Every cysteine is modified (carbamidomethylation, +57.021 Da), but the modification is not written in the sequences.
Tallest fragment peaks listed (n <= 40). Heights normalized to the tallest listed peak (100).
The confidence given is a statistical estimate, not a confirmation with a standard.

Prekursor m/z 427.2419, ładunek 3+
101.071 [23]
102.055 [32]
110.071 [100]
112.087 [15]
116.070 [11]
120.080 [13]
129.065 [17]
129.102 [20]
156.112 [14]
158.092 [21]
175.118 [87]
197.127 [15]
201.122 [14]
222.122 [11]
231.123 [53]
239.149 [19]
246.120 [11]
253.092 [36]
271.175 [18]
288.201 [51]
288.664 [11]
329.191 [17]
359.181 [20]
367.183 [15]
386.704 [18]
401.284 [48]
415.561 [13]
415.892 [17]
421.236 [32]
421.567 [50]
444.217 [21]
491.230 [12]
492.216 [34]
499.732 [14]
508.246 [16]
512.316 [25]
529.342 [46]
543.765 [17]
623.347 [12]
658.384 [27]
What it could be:
* QKHDIEQILR | 99%
Theoretical neutral mass: 1278.7044 Da
Mass error: -0.4 ppm
Precursor neutral mass: 1278.704 Da
Order not shown by the fragments: Q1-I5
Peaks accounted for: 175.118 y1, 288.201 y2, 401.284 y3, 529.342 y4, 658.384 y5, 158.092 y1-NH3, 271.175 y2-NH3, 512.316 y4-NH3, 239.149 b2-H2O, 120.080 b2-H2O++, 491.230 b4-H2O, 492.216 b4-NH3, 246.120 b4-H2O++, 367.183 b6-H2O++, 101.071 a1, 421.236 precursor-H2O+++, 421.567 precursor-NH3+++, 253.092 internal HD, 102.055 imm. E, 110.071 imm. H, 112.087 imm. R-NH3

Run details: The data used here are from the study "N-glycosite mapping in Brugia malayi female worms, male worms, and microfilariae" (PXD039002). The material is from Brugia malayi. Conditions of this sample: material: whole worms; time: adult male; treatment: PNGase F deglycosylation in 18O water; extract: total tryptic peptides (no enrichment). Peptides were generated by digestion with trypsin. MS/MS acquired on Q Exactive.